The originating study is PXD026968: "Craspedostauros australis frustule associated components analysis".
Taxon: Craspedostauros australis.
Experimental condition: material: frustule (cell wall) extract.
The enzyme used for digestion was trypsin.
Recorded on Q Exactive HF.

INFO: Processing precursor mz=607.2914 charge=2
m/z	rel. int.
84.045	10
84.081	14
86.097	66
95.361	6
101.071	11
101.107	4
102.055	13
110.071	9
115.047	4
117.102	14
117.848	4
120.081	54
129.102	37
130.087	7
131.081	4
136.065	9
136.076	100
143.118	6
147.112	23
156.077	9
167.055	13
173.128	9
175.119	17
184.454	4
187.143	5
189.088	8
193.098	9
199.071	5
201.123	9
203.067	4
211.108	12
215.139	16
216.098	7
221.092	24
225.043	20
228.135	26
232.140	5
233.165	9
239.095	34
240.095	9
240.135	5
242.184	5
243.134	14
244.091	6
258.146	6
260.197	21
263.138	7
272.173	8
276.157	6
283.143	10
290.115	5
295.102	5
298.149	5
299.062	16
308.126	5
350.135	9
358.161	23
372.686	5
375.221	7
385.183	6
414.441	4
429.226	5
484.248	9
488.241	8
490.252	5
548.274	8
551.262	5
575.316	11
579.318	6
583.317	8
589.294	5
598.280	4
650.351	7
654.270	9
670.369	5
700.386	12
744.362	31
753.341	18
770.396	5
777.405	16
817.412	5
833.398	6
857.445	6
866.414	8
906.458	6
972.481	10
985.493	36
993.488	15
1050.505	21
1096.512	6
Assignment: YGSETTWELK (almost certain, 99%)
Calculated monoisotopic mass: 1212.5663 Da
Intensity explained: 38%
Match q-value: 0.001
Stretches of unproven order: W7-E8
Peak assignments: y1 = 147.112 | y2 = 260.197 | y4 = 575.316 | y6 = 777.405 | y7 = 906.458 | y8 = 993.488 | y9 = 1050.505 | b2 = 221.092 | b3 = 308.126 | y1-H2O = 129.102 | y1-NH3 = 130.087 | y2-H2O = 242.184 | y8-H2O++ = 488.241 | b3-H2O = 290.115 | a2 = 193.098 | prec-H2O++ = 598.280 | immonium E-H2O = 84.045 | immonium K-NH3 = 84.081 | immonium L/I = 86.097 | immonium K = 101.107 | immonium E = 102.055 | immonium Y = 136.076